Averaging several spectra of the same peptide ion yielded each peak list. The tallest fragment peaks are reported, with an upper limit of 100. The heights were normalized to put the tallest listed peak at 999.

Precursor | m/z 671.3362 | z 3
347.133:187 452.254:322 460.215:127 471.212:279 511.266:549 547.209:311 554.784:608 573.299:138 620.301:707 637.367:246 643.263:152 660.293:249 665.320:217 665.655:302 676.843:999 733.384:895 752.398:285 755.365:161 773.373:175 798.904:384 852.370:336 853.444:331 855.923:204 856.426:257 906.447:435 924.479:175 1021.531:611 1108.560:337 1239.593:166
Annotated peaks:
* 452.254 = y4
* 637.367 = y6
* 752.398 = y7
* 853.444 = y8
* 924.479 = y9
* 1021.531 = y10
* 511.266 = y10^2+
* 1108.560 = y11
* 554.784 = y11^2+
* 1239.593 = y12
* 620.301 = y12^2+
* 676.843 = y13^2+
* 733.384 = y14^2+
* 798.904 = y15^2+
* 855.923 = y16^2+
* 906.447 = y17^2+
* 547.209 = b5
* 660.293 = b6
* 773.373 = b7
* 643.263 = b6-17
* 755.365 = b7-18
* 665.320 = prec-18^3+
* 665.655 = prec-17^3+
* 347.133 = internal TNM
* 460.215 = internal TNML
* 856.426 = y16^2+ 13C
ID: AETNMLLMSPATDGKPHAK (99%)
Formula: C85H142N24O28S2

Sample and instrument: Organism of origin: Zea mays. Ion dissociation was performed by CID.